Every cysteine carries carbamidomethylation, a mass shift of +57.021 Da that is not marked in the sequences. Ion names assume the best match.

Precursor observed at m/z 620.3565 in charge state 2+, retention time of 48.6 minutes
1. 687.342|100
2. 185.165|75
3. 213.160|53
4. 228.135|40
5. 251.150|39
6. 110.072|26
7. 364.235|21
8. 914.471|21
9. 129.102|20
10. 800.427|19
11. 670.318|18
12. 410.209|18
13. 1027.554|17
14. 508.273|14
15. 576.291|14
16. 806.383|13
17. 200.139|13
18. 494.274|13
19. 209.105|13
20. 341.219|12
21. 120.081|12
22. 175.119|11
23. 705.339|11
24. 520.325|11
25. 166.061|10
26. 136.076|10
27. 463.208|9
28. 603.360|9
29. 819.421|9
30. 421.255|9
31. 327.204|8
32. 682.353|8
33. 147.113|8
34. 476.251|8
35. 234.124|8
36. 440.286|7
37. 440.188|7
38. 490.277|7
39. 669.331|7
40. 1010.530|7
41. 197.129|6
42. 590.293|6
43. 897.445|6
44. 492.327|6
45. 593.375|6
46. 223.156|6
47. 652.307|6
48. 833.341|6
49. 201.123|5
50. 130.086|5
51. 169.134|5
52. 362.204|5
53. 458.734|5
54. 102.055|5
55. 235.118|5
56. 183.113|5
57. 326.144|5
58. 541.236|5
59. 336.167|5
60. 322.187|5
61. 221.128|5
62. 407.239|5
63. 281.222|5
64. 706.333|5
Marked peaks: y_1 (147.113), y_3 (362.204), y_4 (476.251), y_5 (590.293), y_6 (687.342), y_7 (800.427), y_8 (914.471), y_9 (1027.554), b_2 (213.160), b_4 (440.286), y_1-18 (129.102), y_1-17 (130.086), y_6-18 (669.331), y_6-17 (670.318), y_8-17 (897.445), y_9-17 (1010.530), a_2 (185.165), internal IN-28 (200.139), internal IN (228.135), internal PNN (326.144), internal VIN (327.204), internal INL (341.219), internal PNNN (440.188), internal PNNNT (541.236)
Leading candidate: LVINLPNNNTK
Match probability: 99%
Molecular formula: C54H94N16O17
Precursor mass error: +0.1 ppm
Intensity explained: 55%
Bond coverage: 8 of 10
Protein: Carbamoyl-phosphate synthase [ammonia], mitochondrial (CPS1, P31327)
Observed mass: 1238.698 Da
Stretches of unproven order: L1-V2, N9-T10

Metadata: The sample was taken from Homo sapiens. Fragmentation was done with HCD.